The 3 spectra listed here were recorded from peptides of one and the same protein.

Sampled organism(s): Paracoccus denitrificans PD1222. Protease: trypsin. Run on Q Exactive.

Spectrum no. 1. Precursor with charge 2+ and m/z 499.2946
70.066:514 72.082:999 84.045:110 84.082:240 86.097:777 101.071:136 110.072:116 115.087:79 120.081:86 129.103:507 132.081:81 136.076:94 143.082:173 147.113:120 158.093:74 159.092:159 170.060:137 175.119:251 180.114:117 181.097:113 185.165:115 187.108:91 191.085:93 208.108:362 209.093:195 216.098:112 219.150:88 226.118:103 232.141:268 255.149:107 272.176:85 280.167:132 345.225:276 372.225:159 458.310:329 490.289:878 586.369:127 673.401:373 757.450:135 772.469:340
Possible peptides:
1. QPVSQILGR (0.99)
Explained peaks: 175.119 y1+ | 232.141 y2+ | 345.225 y3+ | 458.310 y4+ | 586.369 y5+ | 673.401 y6+ | 772.469 y7+ | 226.118 b2+ | 158.093 y1-NH3+ | 208.108 b2-H2O+ | 209.093 b2-NH3+ | 101.071 a1+ | 490.289 p-H2O++ | 187.108 int. VS | 216.098 int. SQ | 70.066 imm(P) | 72.082 imm(V) | 84.045 imm(Q-NH3) | 86.097 imm(L/I)

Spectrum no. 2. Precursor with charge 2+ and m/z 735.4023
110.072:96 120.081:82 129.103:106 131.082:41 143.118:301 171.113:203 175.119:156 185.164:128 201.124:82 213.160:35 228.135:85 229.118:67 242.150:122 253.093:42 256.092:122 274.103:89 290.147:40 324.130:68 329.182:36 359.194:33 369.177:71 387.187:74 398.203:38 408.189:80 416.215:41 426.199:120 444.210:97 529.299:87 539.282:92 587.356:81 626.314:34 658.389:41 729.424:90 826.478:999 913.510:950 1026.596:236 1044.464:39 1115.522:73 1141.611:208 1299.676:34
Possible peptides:
1. GLGTDISPAALEVAR (0.99)
Explained peaks: 175.119 y1+ | 587.356 y5+ | 658.389 y6+ | 729.424 y7+ | 826.478 y8+ | 913.510 y9+ | 1026.596 y10+ | 171.113 b2+ | 228.135 b3+ | 329.182 b4+ | 444.210 b5+ | 426.199 b5-H2O+ | 539.282 b6-H2O+ | 626.314 b7-H2O+ | 143.118 a2+ | 416.215 a5+ | 201.124 int. IS | 229.118 int. DI | 256.092 int. GTD-H2O | 274.103 int. GTD | 387.187 int. LGTD

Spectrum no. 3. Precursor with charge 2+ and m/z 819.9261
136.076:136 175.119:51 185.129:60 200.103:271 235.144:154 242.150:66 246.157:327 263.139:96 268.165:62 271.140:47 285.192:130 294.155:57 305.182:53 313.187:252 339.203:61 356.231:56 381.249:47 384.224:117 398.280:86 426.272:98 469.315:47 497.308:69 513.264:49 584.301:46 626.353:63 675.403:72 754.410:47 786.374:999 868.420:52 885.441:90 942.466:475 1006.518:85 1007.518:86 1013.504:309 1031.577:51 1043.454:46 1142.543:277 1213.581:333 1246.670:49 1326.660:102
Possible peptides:
1. GAALLAEAGVPGAAEDAR (0.99)
Explained peaks: 175.119 y1+ | 246.157 y2+ | 786.374 y8+ | 885.441 y9+ | 942.466 y10+ | 1013.504 y11+ | 1142.543 y12+ | 1213.581 y13+ | 1326.660 y14+ | 200.103 b3+ | 313.187 b4+ | 426.272 b5+ | 497.308 b6+ | 626.353 b7+ | 754.410 b9+ | 868.420 y9-NH3+ | 285.192 a4+ | 469.315 a6+ | 185.129 int. AL
Looks chimeric with: VYESQDAAVSGILTGK [z=2] - 263.139 b2+ | 305.182 y3+ | 675.403 y7+ | 1031.577 y11+ | 1246.670 y13+

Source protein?
Release factor glutamine methyltransferase (prmC, A1B0G2).

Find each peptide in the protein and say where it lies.
GAALLAEAGVPGAAEDAR (10-27), QPVSQILGR (68-76), GLGTDISPAALEVAR (135-149).

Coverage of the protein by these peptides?
42 of 275 residues; coverage 15%.